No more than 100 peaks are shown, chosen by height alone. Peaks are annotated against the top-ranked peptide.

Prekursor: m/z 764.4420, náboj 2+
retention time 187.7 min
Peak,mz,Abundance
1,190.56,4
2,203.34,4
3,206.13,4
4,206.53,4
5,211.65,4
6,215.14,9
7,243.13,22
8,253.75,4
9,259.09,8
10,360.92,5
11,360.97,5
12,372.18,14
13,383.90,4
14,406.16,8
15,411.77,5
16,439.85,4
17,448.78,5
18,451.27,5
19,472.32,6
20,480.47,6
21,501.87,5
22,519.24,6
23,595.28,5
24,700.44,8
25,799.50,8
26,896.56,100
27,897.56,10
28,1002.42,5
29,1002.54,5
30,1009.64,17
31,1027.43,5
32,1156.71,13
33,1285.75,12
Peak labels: y4 (472.32), y6 (700.44), y7 (799.50), y8 (896.56), y8++ (448.78), y9 (1009.64), y10 (1156.71), y11 (1285.75), b2 (243.13), b3 (372.18), b4 (519.24), a2 (215.14), internal EE (259.09), internal EEF (406.16), y8 M+1 (897.56)
Interpretation: IEEFLPVVEALLR
Probability correct: 99%
PTMs: none; Chemical formula: C72H118N16O20; Calculated monoisotopic mass: 1526.8708 Da; Explained intensity: 75%; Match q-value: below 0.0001; Protein match: Uncharacterized protein (CT2101, Q8KAQ5); Species: Chlorobaculum tepidum

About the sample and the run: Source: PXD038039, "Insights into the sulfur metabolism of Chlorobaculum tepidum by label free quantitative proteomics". Sample from Chlorobaculum tepidum TLS. The sample: material: whole cell lysate; time: 40 hours post incubation. Proteins were cut into peptides with trypsin. Peptides were fragmented with HCD.